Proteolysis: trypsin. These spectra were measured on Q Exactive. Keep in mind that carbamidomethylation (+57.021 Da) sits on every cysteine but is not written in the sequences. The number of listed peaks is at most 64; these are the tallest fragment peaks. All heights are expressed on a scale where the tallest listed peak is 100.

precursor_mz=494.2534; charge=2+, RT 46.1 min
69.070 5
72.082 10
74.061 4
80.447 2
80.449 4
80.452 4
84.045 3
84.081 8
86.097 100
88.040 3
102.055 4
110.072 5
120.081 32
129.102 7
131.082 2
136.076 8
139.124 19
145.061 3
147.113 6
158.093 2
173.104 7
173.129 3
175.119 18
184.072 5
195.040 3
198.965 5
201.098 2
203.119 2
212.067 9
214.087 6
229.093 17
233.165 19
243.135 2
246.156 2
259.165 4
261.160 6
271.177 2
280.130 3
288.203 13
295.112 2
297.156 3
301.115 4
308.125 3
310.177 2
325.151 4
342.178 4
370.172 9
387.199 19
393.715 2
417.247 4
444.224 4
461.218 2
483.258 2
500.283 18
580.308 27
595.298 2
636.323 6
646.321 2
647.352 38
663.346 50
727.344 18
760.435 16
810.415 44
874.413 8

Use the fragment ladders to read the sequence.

Neutral precursor mass: 986.492 Da, from m/z 494.2534 at charge 2+.

y series read C-terminus first; origin at water plus a proton (19.018):
y1 175.119: +156.101 = R
y2 288.203: +113.084 = L/I
y3 417.247: +129.044 = E
y4 580.308: +163.061 = Y
y5 727.344: +147.036 = M(+15.99)
y6 874.413: +147.069 = F
The gap from the last y ion to the whole peptide (MH+) is 113.09, which corresponds to L/I

Calculated mass 986.490 Da; matched peptide IFM(+15.99)YELR. Note that the steps do not separate L from I.

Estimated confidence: almost certain
Annotation: 84.05 -> Imm-E-H2O; 86.10 -> Imm-L/I; 102.06 -> Imm-E; 120.08 -> Imm-F; 136.08 -> Imm-Y; 158.09 -> y1-NH3; 175.12 -> y1; 233.17 -> a2; 261.16 -> b2; 271.18 -> y2-NH3; 288.20 -> y2; 417.25 -> y3; 580.31 -> y4; 663.35 -> y5-CH4SO; 727.34 -> y5; 810.42 -> y6-CH4SO; 874.41 -> y6
Likely interfering peptide: NNLFLPDR, 2+, precursor 494.77. Ions: 229.09 -> b2; 342.18 -> b3; 387.20 -> y3; 500.28 -> y4; 647.35 -> y5; 760.44 -> y6